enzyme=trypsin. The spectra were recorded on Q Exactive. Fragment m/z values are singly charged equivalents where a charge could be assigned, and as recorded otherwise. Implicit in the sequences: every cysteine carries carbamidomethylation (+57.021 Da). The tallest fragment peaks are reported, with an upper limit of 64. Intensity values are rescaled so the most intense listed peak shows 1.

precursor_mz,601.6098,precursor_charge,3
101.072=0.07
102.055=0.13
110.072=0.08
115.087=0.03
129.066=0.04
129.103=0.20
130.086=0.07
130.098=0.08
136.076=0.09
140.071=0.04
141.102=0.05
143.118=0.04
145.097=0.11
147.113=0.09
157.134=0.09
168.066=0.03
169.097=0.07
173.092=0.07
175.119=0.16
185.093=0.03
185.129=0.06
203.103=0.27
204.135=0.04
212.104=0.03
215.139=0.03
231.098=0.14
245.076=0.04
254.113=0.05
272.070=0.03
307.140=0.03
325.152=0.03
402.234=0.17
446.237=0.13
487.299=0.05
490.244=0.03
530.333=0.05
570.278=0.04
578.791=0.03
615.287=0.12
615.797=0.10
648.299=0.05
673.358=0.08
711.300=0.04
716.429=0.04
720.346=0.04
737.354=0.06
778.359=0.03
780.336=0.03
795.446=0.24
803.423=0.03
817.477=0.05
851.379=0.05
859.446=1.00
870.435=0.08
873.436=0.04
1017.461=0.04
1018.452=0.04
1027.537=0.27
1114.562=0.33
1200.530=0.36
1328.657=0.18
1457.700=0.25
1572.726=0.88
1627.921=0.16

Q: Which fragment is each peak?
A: 175.119 y1, 446.237 y4, 1114.562 y11, 1328.657 y13, 1457.700 y14, 1572.726 y15, 231.098 b2, 720.346 y14-H2O++, 778.359 y15-NH3++, 203.103 a2, 102.055 Imm-E

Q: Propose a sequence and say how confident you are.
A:
1) TEDEVDGRGPTAEPSSR - secure

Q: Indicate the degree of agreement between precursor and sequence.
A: Expected m/z 601.6099; deviation -0.2 ppm.

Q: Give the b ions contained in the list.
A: b2.